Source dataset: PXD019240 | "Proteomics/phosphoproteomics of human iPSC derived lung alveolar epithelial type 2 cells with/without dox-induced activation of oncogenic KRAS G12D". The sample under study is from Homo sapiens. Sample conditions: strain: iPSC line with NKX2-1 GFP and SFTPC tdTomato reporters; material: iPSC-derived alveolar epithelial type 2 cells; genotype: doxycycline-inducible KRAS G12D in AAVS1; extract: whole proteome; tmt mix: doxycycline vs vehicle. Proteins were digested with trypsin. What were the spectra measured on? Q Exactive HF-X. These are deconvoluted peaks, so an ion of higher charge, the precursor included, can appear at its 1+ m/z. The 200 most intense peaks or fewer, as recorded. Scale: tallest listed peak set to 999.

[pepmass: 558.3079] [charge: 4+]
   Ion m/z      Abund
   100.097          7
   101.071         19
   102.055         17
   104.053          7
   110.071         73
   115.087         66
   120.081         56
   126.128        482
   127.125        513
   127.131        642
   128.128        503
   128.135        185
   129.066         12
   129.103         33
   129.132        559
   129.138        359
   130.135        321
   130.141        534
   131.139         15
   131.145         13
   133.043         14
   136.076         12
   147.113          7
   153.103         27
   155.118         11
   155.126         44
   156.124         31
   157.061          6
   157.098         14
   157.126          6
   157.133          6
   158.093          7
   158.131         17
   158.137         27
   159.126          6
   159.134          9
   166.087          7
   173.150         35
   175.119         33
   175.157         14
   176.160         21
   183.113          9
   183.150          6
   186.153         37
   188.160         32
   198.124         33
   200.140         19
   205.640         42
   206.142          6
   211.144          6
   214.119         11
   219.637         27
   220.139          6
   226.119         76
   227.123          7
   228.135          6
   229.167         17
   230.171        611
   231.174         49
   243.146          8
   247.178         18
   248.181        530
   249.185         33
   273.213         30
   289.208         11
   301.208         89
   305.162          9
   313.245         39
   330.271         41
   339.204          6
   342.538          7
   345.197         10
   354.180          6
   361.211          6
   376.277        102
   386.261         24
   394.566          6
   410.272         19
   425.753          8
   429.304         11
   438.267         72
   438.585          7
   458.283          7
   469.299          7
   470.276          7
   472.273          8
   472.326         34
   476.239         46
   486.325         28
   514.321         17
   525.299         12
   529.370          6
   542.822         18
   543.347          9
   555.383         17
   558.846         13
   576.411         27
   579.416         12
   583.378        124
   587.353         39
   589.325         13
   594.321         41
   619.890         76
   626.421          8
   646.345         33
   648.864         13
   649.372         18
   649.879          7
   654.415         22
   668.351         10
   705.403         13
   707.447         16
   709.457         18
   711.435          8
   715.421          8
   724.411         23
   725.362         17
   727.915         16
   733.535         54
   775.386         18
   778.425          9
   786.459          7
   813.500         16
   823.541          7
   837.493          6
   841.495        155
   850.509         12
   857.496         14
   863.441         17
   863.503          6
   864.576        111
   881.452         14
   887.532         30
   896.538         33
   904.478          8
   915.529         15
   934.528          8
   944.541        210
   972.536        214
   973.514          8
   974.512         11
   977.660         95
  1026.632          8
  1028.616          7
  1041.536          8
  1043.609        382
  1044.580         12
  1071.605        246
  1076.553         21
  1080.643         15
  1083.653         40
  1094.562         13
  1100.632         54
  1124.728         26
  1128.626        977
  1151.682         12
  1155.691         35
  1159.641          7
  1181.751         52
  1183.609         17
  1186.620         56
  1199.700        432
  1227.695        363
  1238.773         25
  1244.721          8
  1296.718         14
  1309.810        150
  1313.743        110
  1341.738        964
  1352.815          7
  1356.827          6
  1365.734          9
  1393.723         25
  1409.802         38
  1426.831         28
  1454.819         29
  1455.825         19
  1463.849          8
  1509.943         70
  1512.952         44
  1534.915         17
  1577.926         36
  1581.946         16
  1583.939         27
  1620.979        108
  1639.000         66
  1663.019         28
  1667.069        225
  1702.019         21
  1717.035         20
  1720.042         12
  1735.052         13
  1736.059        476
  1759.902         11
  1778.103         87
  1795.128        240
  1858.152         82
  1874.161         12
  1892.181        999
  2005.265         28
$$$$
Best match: [TMT6plex]-MDLGEC[Carbamidomethyl]TK[TMT6plex]IHDLALR
Est. probability: 90%
Mods: a TMT 6/10/11-plex tag on the N-terminus, carbamidomethylation on C6 and a TMT 6/10/11-plex tag on K8; Formula: C90[13C]8H166N24[15N]2O28S2; Calculated mass: 2229.2015 Da; Explained intensity: 33%; Cleavages seen: 10 of 14; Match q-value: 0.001; Species: Homo sapiens; Neutral mass: 2229.202 Da; Residues whose order the peaks leave open: C6-K8, L12-L14
Peak identities:
ion	m/z
y1	175.119
y4	472.326
y5	587.353
y6	724.411
y7	837.493
b1	361.211
b2	476.239
b3	589.325
b4	646.345
b5	775.386
b8	1393.723
y1-NH3	158.093
a8	1365.734
immonium E	102.055
immonium M	104.053
immonium H	110.071
immonium C(cam)	133.043
tag ion	230.171
reporter	126.128
reporter	127.125
reporter	127.131
reporter	128.128
reporter	128.135
reporter	129.132
reporter	129.138
reporter	130.135
reporter	130.141
reporter	131.139
reporter	131.145
tag ion isotope	231.174